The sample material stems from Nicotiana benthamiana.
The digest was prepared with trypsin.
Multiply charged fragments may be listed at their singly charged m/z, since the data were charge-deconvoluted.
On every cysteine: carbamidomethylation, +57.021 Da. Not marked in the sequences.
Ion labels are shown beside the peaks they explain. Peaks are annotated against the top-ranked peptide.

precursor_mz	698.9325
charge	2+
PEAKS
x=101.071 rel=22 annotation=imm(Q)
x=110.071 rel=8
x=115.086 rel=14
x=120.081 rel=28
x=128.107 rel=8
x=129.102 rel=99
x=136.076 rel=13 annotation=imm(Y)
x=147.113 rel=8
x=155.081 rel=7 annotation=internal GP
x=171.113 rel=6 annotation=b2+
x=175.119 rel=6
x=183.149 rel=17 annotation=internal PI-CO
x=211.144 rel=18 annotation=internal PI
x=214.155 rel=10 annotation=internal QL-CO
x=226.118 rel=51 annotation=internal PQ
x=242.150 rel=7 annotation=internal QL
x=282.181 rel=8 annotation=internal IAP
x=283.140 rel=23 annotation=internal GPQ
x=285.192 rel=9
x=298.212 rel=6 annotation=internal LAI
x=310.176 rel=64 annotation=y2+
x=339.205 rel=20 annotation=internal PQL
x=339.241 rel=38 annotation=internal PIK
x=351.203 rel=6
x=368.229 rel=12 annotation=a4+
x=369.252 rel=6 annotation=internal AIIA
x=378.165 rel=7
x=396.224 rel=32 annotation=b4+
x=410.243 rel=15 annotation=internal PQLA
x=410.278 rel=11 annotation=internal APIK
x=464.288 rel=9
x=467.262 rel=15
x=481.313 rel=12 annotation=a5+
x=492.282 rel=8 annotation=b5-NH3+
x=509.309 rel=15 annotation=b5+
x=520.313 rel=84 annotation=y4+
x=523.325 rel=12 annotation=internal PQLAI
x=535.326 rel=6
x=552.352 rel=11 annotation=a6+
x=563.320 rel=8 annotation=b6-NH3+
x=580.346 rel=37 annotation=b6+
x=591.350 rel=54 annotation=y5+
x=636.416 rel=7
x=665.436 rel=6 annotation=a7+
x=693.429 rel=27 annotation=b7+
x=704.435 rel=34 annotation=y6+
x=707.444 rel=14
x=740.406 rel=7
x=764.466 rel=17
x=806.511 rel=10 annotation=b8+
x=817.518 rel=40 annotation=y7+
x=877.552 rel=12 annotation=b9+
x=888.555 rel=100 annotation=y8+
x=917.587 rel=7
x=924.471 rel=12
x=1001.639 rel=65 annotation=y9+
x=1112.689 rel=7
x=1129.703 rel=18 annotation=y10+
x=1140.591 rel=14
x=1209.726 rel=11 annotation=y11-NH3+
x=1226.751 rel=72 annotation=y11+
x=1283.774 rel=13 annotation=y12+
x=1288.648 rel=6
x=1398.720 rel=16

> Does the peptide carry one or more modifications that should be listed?
Nope.

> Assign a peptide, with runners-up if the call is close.
LGPQLAIIAPIKY (0.99)

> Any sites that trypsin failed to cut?
Count: 1. Location: after K12.

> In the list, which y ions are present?
y2, y4, y5, y6, y7, y8, y9, y10, y11 and y12.

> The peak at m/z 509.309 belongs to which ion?
Identity of m/z 509.309: b5+ - the first 5 residues (LGPQL), charge 1+.

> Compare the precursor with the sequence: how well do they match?
m/z calculated: 698.9318. Resulting error: +1.1 ppm.